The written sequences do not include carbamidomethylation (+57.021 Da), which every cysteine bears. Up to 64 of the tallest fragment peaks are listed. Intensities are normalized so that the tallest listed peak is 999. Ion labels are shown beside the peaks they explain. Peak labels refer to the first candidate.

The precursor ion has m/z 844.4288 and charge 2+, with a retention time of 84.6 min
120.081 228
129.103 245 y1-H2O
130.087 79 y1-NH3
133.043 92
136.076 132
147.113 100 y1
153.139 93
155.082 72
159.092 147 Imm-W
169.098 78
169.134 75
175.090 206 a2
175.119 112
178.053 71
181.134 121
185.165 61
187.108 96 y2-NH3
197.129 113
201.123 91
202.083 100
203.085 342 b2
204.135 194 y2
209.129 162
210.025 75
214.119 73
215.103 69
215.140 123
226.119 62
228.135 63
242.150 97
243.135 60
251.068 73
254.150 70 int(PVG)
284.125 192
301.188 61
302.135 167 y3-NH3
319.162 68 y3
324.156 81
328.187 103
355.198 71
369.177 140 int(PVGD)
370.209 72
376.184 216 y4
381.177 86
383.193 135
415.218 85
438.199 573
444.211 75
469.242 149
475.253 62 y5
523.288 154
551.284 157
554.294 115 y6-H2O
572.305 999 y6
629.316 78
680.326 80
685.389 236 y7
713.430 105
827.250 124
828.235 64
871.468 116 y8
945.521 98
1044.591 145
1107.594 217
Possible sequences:
1. MAVNSSNLWLPVGDGK (99%)
Explained intensity: 41%
Bonds covered: 9 of 15
Measured neutral mass: 1686.843 Da
Termini: one end was not made by the enzyme

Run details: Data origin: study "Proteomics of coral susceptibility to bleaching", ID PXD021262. Proteins were proteolysed with trypsin. Instrument: Q Exactive, HCD.